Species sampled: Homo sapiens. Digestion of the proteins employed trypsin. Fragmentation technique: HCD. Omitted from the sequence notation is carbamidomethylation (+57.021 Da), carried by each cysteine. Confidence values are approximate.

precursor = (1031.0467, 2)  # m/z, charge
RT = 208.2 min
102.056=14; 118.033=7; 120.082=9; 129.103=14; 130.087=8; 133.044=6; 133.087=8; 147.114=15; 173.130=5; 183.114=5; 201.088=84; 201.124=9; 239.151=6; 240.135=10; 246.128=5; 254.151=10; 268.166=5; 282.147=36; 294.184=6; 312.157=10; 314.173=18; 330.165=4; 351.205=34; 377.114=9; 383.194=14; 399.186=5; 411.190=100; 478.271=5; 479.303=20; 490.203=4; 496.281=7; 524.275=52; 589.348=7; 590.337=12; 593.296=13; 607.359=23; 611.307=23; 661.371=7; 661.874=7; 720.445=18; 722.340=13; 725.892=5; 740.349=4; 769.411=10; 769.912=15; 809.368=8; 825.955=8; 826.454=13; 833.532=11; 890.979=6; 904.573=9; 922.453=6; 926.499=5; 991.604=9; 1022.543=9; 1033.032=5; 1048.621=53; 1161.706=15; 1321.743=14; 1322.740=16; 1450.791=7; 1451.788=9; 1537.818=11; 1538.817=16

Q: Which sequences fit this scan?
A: (pyro)-QVAELSECIGSALIQKGFK - very high, 99%

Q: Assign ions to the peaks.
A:
102.06: E immonium
120.08: F immonium
129.10: y1-18
130.09: y1-17
133.04: C(cam) immonium
147.11: y1
173.13: LS-28 internal
183.11: a2
201.09: AE internal
201.12: LS internal
254.15: a3
282.15: b3
294.18: y2
314.17: AEL internal
351.21: y3
377.11: SEC internal
383.19: a4
411.19: b4
479.30: y4
490.20: LSEC internal
496.28: a5
524.28: b5
590.34: y5-17
593.30: b6-18
607.36: y5
611.31: b6
661.37: y12^2+
661.87: y12^2+ isotope
720.45: y6
722.34: b7-18
725.89: y13^2+
740.35: b7
769.41: y14^2+
769.91: y14^2+ isotope
825.96: y15^2+
826.45: y15^2+ isotope
833.53: y7
904.57: y8
991.60: y9
1048.62: y10
1161.71: y11
1321.74: y12
1322.74: y12 isotope
1450.79: y13
1451.79: y13 isotope
1537.82: y14
1538.82: y14 isotope

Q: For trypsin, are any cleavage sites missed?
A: Number missed: 1, directly after K16.

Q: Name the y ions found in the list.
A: y1, y2, y3, y4, y5, y6, y7, y8, y9, y10, y11, y12, y13, y14 and y15.